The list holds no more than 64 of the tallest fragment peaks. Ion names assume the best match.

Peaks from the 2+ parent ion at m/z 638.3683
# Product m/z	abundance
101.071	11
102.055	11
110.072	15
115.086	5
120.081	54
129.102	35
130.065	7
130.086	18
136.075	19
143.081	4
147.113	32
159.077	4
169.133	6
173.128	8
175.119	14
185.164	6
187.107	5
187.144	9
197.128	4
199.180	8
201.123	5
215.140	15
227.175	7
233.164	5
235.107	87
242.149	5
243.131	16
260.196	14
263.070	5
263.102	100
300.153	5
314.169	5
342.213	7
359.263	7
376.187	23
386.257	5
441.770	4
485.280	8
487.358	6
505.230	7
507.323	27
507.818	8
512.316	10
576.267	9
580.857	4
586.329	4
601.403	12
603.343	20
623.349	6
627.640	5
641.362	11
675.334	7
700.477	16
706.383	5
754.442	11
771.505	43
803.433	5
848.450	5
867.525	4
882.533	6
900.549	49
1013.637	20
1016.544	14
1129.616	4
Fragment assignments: 147.113: y1 +K, 260.196: y2 +I, 359.263: y3 +V, 487.358: y4 +K, 601.403: y5 +N, 700.477: y6 +V, 771.505: y7 +A, 386.257: y7 2+, 900.549: y8 +E, 1013.637: y9 +L, 507.323: y9 2+, 580.857: y10 2+ +F, 263.102: b2 +DF, 376.187: b3 +L, 505.230: b4 +E, 576.267: b5 +A, 675.334: b6 +V, 1016.544: b9 +NKV, 1129.616: b10 +I, 129.102: y1-H2O, 130.086: y1-NH3, 882.533: y8-H2O, 441.770: y8-H2O 2+, 235.107: a2, 300.153: internal EAV, 314.169: internal LEA, 342.213: internal VNK, 102.055: imm E, 120.081: imm F
Assignment: DFLEAVNKVIK - 99%
Modified residues: none
Chemical formula: C59H98N14O17
Cleavages seen: 10 of 10
From protein: 26S proteasome regulatory subunit 7 (PSMC2, P35998)
Protein's organism: Homo sapiens
Observed mass: 1274.722 Da
Residues whose order the peaks leave open: none

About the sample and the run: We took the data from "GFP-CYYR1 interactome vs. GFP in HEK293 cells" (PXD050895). The material is from Homo sapiens. Experimental condition: strain: HEK293; material: cell lysate; extract: GFP-Trap affinity pull-down. Peptides were generated by digestion with trypsin. Acquisition: HCD on Q Exactive HF-X.